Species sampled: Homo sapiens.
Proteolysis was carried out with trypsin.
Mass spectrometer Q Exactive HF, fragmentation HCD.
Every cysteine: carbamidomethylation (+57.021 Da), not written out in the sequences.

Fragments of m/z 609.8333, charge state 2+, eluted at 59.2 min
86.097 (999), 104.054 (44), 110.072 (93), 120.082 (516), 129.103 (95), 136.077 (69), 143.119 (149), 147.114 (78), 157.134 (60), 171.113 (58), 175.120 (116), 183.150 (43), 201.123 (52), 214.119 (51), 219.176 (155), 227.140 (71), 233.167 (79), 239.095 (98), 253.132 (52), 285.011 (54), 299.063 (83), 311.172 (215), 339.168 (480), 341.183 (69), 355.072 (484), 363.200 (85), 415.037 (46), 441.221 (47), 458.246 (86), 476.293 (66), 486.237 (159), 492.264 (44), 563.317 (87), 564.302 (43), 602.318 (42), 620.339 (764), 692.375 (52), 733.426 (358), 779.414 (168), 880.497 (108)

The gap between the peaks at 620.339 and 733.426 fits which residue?
They sit 113.087 apart, and that matches leucine or isoleucine (L/I) (residue mass 113.084).

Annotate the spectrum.
86.097 imm(L/I), 120.082 imm(F), 143.119 int LG-CO, 171.113 int LG, 175.120 y1+, 201.123 int SL, 311.172 a3+, 339.168 b3+, 363.200 y3+, 458.246 a4+, 486.237 b4+, 563.317 y5+, 620.339 y6+, 733.426 y7+, 880.497 y8+

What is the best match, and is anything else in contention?
[-17.0265]-QNLFLGSLTSR
Match probability: 99%